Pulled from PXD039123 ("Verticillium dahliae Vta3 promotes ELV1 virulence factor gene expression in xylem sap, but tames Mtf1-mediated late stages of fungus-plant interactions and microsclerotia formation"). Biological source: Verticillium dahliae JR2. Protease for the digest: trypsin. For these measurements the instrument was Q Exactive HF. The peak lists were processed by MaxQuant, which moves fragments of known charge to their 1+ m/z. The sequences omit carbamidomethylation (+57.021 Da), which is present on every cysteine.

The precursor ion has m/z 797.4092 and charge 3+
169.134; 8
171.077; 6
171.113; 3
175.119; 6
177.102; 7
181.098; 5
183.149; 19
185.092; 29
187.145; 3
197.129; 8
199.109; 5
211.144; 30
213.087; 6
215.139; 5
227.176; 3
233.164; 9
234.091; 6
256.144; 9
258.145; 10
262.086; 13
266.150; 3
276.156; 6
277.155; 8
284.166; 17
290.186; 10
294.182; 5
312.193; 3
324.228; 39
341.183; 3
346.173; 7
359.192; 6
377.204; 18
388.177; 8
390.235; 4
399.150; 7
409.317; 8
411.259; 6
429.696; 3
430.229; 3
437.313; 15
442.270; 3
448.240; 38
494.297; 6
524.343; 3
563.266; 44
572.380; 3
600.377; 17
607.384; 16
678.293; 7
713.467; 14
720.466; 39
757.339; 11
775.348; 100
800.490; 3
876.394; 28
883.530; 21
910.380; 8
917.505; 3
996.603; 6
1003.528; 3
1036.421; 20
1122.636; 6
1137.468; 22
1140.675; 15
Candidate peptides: {"SPVPLLIYLSGLTCTPDN[Deamidated]ATEK": "99%"}
PTMs: deamidation on N18
Theoretical neutral mass: 2389.2087 Da
Precursor error: -1.2 ppm
Explained intensity: 82%
Bond coverage: 16 of 21
Observed mass: 2389.206 Da
Residues the ladder does not order: S1-P2, V3-L5, S10-G11, E21-K22
Assigned peaks:
- 169.134: internal-PV-CO
- 171.113: internal-GL
- 181.098: internal-TP-H2O
- 183.149: internal-PL-CO
- 185.092: b2+
- 187.145: internal-LT-CO
- 197.129: internal-PV
- 199.109: internal-TP
- 211.144: internal-PL
- 213.087: internal-PD
- 215.139: internal-LT
- 227.176: internal-LL
- 234.091: internal-TC-CO
- 258.145: y2-H2O+
- 262.086: internal-TC
- 266.150: b3-H2O+
- 276.156: y2+
- 277.155: internal-IY
- 294.182: internal-PVP
- 324.228: internal-PLL
- 359.192: y3-H2O+
- 377.204: y3+
- 388.177: y7++
- 399.150: internal-PDN[Deamidated]A
- 429.696: y8-H2O++
- 430.229: y4-H2O+
- 437.313: internal-PLLI
- 448.240: y4+
- 494.297: b5+
- 563.266: y5+
- 600.377: internal-PLLIY
- 607.384: b6+
- 678.293: y6+
- 720.466: b7+
- 757.339: y7-H2O+
- 775.348: y7+
- 876.394: y8+
- 883.530: b8+
- 996.603: b9+
- 1036.421: y9+
- 1137.468: y10+
- 1140.675: b11+